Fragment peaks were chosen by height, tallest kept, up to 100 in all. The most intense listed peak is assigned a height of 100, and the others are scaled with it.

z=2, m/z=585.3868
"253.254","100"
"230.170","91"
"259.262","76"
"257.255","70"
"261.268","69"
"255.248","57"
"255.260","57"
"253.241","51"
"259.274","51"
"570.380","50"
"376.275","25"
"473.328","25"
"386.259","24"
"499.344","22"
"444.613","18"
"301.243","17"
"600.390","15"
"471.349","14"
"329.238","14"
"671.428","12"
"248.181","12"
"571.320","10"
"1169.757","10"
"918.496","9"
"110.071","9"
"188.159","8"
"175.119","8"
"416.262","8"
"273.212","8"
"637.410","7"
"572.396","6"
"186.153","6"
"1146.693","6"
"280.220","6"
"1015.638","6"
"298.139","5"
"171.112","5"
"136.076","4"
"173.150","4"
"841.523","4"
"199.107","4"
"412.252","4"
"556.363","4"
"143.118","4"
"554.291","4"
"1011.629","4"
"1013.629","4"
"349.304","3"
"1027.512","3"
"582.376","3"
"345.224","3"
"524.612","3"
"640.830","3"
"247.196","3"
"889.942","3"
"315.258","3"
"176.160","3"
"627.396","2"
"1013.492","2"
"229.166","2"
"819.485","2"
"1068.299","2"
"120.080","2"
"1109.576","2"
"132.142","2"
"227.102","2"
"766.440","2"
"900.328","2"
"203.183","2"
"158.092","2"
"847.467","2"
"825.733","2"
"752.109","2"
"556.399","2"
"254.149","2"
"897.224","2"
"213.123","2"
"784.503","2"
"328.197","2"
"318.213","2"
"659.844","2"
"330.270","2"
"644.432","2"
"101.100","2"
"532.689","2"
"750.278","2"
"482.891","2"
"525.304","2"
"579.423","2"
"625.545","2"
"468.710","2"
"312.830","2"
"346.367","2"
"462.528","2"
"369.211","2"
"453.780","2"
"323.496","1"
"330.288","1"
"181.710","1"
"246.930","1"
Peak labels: intact tag (230.170), a1+ (301.243), b1+ (329.238), y1+ (376.275), b2+ (386.259), a3+ (471.349), y2+ (473.328), b3+ (499.344), y3+ (570.380), a4+ (572.396), b4-H2O+ (582.376), b4+ (600.390), y4+ (671.428), p+ (1169.757)
Plausible peptides: {"[TMT6plex]-VGITPPK[TMT6plex]": "99%"}
PTMs: a TMT 6/10/11-plex tag on the N-terminus and a TMT 6/10/11-plex tag on K7 | Calculated monoisotopic mass: 1168.7585 Da | Error: +0.4 ppm | Matched intensity: 29% | Bond coverage: 6 of 6 | Measured neutral mass: 1168.759 Da | Stretches of unproven order: none

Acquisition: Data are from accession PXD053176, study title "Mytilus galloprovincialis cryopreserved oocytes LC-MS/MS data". This one is from Mytilus galloprovincialis. Conditions of this sample: material: oocytes; multiplexed conditions: seawater control, DMSO 1.5 M, ethylene glycol 1.5 M, each cryoprotectant with flash freezing or monitored slow freezing; fraction: 7. Peptides were generated by digestion with trypsin. These spectra were measured on LTQ Orbitrap Elite.